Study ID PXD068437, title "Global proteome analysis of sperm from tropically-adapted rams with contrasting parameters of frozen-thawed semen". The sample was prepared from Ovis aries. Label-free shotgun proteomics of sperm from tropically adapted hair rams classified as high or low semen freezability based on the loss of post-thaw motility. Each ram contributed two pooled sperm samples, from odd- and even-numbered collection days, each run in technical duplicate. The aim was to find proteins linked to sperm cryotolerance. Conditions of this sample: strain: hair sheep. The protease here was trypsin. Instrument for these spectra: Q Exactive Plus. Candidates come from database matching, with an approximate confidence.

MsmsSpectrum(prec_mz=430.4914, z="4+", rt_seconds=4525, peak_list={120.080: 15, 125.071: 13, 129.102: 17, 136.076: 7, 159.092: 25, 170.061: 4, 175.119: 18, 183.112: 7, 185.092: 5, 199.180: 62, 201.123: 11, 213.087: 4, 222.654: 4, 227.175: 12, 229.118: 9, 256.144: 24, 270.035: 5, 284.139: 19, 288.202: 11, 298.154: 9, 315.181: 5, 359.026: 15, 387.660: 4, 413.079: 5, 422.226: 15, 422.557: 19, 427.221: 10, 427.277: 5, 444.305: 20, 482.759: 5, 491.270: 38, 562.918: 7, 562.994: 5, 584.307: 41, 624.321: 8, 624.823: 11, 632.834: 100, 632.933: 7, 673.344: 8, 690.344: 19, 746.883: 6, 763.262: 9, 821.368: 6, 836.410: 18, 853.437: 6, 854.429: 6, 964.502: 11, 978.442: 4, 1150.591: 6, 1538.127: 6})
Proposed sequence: IIIDPWKYMDRLR
How sure: secure, 99%
Modifications: none | Theoretical neutral mass: 1717.9338 Da | Error: +1.6 ppm | Backbone bonds with an ion: 9 of 12 | From protein: Uncharacterized protein (A0AC11DZQ5) | Location: 55-67 | Organism: Ovis aries
Interpreted peaks:
mz,ion
632.834,y9++
199.180,a2+
584.307,y8++
491.270,y7++
159.092,imm(W)
256.144,internal PW-CO
444.305,y3+
422.557,y9+++ M+1
284.139,internal PW
690.344,y10++
175.119,y1+
836.410,y6-NH3+
422.226,y9+++
227.175,b2+
201.123,internal ID-CO
624.823,y9-NH3++ M+1
964.502,y7-NH3+
288.202,y2+
427.221,y6++
229.118,internal ID
624.321,y9-NH3++
673.344,y5-NH3+
136.076,imm(Y)
821.368,internal PWKYMD
746.883,y11++
853.437,y6+
1150.591,y8-NH3+
315.181,internal WK
427.277,y3-NH3+
185.092,internal DP-CO
482.759,y7-NH3++
222.654,y3++
213.087,internal DP